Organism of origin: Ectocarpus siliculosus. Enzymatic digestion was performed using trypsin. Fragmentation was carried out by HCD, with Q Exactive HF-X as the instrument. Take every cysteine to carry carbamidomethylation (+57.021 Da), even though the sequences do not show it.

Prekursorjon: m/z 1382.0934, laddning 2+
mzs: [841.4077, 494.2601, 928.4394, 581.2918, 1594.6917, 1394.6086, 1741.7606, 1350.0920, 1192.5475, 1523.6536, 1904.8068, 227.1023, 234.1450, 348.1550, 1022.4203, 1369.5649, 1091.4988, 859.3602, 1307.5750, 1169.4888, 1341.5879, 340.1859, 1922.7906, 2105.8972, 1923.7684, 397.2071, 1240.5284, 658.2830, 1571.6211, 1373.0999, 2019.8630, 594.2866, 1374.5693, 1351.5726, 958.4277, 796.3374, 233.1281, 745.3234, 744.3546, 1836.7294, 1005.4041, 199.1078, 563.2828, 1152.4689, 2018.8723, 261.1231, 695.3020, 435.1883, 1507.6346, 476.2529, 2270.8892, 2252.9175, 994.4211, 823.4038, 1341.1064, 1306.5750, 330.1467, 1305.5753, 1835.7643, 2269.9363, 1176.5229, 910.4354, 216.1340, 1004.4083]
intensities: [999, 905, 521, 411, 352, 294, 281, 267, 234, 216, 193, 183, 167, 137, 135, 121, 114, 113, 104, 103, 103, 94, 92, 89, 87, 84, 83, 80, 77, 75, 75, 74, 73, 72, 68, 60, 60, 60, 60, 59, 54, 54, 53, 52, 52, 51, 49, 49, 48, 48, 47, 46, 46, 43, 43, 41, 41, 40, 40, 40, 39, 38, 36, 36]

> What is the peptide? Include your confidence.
{"PELGGGM[Oxidation]SNYFAESDTYSPYSPYSK": "near certain, 99%"}

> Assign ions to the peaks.
234.1450: y2 +SK, 494.2601: y4 +PY, 581.2918: y5 +S, 744.3546: y6 +Y, 841.4077: y7 +P, 928.4394: y8 +S, 1091.4988: y9 +Y, 1192.5475: y10 +T, 1307.5750: y11 +D, 1394.6086: y12 +S, 1523.6536: y13 +E, 1594.6917: y14 +A, 1741.7606: y15 +F, 1904.8068: y16 +Y, 2018.8723: y17 +N, 2105.8972: y18 +S, 2252.9175: y19 +M[Oxidation], 227.1023: b2 +PE, 340.1859: b3 +L, 397.2071: b4 +G, 658.2830: b7 +GGM[Oxidation], 745.3234: b8 +S, 859.3602: b9 +N, 1022.4203: b10 +Y, 1169.4888: b11 +F, 1240.5284: b12 +A, 1369.5649: b13 +E, 1571.6211: b15 +SD, 1835.7643: b17 +TY, 1922.7906: b18 +S, 2269.9363: b21 +PYS, 216.1340: y2-H2O, 476.2529: y4-H2O, 563.2828: y5-H2O, 823.4038: y7-H2O, 910.4354: y8-H2O, 594.2866: b7-CH4SO, 958.4277: b10-CH4SO, 1004.4083: b10-H2O, 1005.4041: b10-NH3, 1152.4689: b11-NH3, 1176.5229: b12-CH4SO, 1305.5753: b13-CH4SO, 1351.5726: b13-H2O, 1507.6346: b15-CH4SO, 199.1078: a2, 1350.0920: prec-CH4SO^2, 1373.0999: prec-H2O^2, 233.1281: internal-PY-CO, 261.1231: internal-PY, 330.1467: internal-FAE-H2O, 348.1550: internal-FAE, 435.1883: internal-FAES, 695.3020: internal-PYSPYS, 1306.5750: b13-CH4SO+i, 2019.8630: y17+i

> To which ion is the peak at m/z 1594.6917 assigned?
Ion y14 is the peak at m/z 1594.6917: the last 14 residues (AESDTYSPYSPYSK), charge 1+.